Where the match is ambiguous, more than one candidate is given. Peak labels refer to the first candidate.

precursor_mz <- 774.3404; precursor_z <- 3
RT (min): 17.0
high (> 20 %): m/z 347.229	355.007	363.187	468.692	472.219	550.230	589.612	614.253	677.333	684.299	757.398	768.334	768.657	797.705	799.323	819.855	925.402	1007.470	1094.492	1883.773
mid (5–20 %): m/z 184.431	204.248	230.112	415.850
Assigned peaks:
ion	m/z
y3 +TDK	363.187
y10	1007.470
y11 +S	1094.492
y17^2+	925.402
b4	472.219
b6 +PD	684.299
b7 +D	799.323
b8^2+ +H	468.692
b9^2+ +Y	550.230
b10^2+ +Q	614.253
p-18^3+	768.334
p-17^3+	768.657
Best match: READPDDHYQSGEGTQATTDK (confidence 0.90)
Calculated mass: 2319.9840 Da; Error: +6.6 ppm; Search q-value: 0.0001; From protein: Inositol 1,4,5-trisphosphate-gated calcium channel ITPR1 (Itpr1, P11881); Residues: 1931-1951; Protein's organism: Mus musculus

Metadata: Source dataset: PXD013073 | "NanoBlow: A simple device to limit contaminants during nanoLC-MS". Taxon: Mus musculus. Conditions of this sample: material: brain tryptic digest; dose: 100 ng peptide injected. The protein sample was treated with trypsin for digestion. Recorded with HCD fragmentation (instrument: Q Exactive).